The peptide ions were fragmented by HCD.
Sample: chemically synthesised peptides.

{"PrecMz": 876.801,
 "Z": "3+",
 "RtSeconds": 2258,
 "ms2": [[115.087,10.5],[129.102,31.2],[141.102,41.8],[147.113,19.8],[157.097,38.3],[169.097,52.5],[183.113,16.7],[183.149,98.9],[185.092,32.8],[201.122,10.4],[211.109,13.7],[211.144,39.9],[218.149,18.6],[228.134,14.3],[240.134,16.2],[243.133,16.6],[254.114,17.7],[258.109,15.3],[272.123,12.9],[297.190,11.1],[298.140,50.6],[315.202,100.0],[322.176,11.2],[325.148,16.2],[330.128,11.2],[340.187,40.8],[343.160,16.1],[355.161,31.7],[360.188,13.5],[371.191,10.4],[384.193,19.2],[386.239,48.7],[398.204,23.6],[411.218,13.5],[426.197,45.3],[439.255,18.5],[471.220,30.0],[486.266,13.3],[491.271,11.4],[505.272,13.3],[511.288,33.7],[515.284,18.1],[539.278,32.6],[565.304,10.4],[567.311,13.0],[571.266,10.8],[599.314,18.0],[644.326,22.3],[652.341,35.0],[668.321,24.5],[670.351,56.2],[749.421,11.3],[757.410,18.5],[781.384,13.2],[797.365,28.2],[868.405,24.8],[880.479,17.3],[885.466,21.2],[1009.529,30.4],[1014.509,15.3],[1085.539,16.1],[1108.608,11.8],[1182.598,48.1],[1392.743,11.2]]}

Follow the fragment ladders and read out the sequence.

With a charge of 3+, the precursor at m/z 876.801 amounts to 2627.381 Da as a neutral molecule.

y-ion series, C-terminus onward, starting at 19.018 (water plus a proton):
y1 147.113: +128.095 = K
y2 218.149: +71.036 = A
y3 315.202: +97.053 = P
y4 386.239: +71.037 = A
y5 515.284: +129.045 = E
y6 644.326: +129.042 = E
y7 757.410: +113.084 = L/I
y? 885.466: +128.056 = tentatively Q, or A + G, order unknown
y? 1014.509: +129.043 = E
y? 1085.539: +71.030 = A
y? 1182.598: +97.059 = P
y? 1392.743: +210.145 = tentatively L/I + P, order unknown
Delta (MH+ - last y): 1235.65 = an unread stretch

b ions in order from the N-terminus, measured from a proton (1.007):
b2 185.092: +184.085 = tentatively P + S, order unknown
b3 272.123: +87.031 = S
b4 343.160: +71.037 = A
b5 471.220: +128.060 = Q
b6 599.314: +128.094 = K
b7 670.351: +71.037 = A
b9 880.479: +210.128 = tentatively L/I + P, order unknown
b10 1009.529: +129.050 = E
b11 1108.608: +99.079 = V

b 1108.608 plus y 1392.743 differs from the neutral mass plus two protons by 128.04 = Q

Reading, N- to C-terminus: <gap 184.085>SAQKA<gap 210.128>EVQ<gap 210.145>PAE<gap 128.056>LEEAPAK (unresolved stretches are given as masses). L is written for L/I.

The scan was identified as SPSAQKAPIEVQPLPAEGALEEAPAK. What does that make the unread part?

184.085: SP, 184.085 by calculation
210.128: PI, 210.137 by calculation
210.145: PL, 210.137 by calculation
128.056: GA, 128.059 by calculation
Total: 2627.381 Da calculated, 2627.381 Da from the precursor.

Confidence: very high
Peaks accounted for: y1-H2O at 129.102; int(AP-CO) at 141.102; y1 at 147.113; a2 at 157.097; int(AP) at 169.097; int(PI-CO) at 183.149; b2 at 185.092; y2-NH3 at 201.122; int(PI) at 211.144; y2 at 218.149; int(VQ) at 228.134; int(APA) at 240.134; int(IE) at 243.133; b3-H2O at 254.114; int(AEG) at 258.109; b3 at 272.123; y3-H2O at 297.190; int(PAE) at 298.140; y3 at 315.202; int(PIE-H2O) at 322.176; b4-H2O at 325.148; int(EEA) at 330.128; int(PIE) at 340.187; b4 at 343.160; int(PAEG) at 355.161; int(EGAL) at 371.191; y4 at 386.239; int(PAEGA) at 426.197; int(PIEV) at 439.255; b5 at 471.220; b10^2 at 505.272; y5 at 515.284; int(PAEGAL) at 539.278; int(PIEVQ) at 567.311; b6 at 599.314; y6 at 644.326; b7-H2O at 652.341; b7 at 670.351; y7 at 757.410; b9 at 880.479; y9 at 885.466; b10 at 1009.529; y10 at 1014.509; y11 at 1085.539; b11 at 1108.608; y12 at 1182.598; y14 at 1392.743